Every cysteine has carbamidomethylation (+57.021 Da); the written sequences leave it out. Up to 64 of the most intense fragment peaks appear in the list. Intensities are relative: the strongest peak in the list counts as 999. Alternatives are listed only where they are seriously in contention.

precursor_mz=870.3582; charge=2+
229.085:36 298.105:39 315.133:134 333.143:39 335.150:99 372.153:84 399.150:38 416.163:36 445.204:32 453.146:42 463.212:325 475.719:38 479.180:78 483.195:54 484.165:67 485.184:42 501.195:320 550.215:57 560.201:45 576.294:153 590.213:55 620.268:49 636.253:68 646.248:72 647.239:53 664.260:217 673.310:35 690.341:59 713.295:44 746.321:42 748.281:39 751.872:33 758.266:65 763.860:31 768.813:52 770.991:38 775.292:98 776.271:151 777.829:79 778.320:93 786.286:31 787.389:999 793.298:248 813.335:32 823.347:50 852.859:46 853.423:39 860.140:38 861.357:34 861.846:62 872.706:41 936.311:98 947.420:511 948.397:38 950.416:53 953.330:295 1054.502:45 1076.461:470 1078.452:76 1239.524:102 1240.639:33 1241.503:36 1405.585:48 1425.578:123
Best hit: not identified

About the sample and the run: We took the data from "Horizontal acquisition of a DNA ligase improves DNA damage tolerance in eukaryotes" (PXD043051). Organism of origin: Adineta vaga. Bdelloid rotifer Adineta vaga was exposed to X-ray radiation and its soluble proteome was compared with non-irradiated animals at several times after irradiation. The aim was to find proteins induced by ionizing radiation, such as a horizontally acquired DNA ligase. Conditions of this sample: material: whole animal soluble protein extract. Digestion enzyme: trypsin. MS/MS acquired on timsTOF Pro.